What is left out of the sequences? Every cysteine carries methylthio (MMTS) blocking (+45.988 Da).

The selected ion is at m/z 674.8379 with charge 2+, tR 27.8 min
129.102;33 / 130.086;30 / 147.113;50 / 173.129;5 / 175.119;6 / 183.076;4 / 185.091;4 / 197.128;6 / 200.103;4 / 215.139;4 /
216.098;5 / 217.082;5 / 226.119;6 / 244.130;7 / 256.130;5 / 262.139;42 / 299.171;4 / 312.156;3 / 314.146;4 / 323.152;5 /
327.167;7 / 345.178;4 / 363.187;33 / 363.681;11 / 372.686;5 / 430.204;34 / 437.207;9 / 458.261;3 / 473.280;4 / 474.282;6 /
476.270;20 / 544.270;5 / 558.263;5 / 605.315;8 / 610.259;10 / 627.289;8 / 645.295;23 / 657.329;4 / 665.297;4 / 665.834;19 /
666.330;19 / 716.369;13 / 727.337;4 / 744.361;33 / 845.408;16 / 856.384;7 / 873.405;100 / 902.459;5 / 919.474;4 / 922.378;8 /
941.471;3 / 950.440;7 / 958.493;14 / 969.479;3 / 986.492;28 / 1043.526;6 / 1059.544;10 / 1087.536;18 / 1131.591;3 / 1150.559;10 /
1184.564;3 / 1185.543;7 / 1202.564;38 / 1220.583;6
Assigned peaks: {"y1 +K": 147.113, "y2 +D": 262.139, "y3 +T": 363.187, "y4 +L": 476.270, "y5 +E": 605.315, "y8 +QSV": 919.474, "b4": 430.204, "b5 +Q": 558.263, "b6 +S": 645.295, "b6++": 323.152, "b7 +V": 744.361, "b7++": 372.686, "b8 +E": 873.405, "b8++": 437.207, "b9 +L": 986.492, "b10 +T": 1087.536, "b10++": 544.270, "b11 +D": 1202.564, "y1-H2O": 129.102, "y1-NH3": 130.086, "y2-H2O": 244.130, "y3-H2O": 345.178, "y4-H2O": 458.261, "b6-H2O": 627.289, "b6-H2O++": 314.146, "b7-NH3": 727.337, "b7-H2O++": 363.681, "b8-NH3": 856.384, "b11-H2O": 1184.564, "b11-NH3": 1185.543, "a7": 716.369, "a8": 845.408, "a9": 958.493, "a10": 1059.544, "parent-H2O++": 665.834, "parent-NH3++": 666.330, "int LT-H2O": 197.128, "int LT": 215.139, "int QS": 216.098, "int TD": 217.082}
First choice: RASDQSVELTDK [99%]
PTMs: none
Formula: C54H93N17O23
Precursor mass error: -1.3 ppm
Intensity explained: 84%
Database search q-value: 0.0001
Species: Marchantia polymorpha
Measured neutral mass: 1347.661 Da
Stretches of unproven order: R1-D4

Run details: The sample comes from Marchantia polymorpha. Digestion enzyme: trypsin. Spectra from Orbitrap Exploris 480, fragmentation method HCD.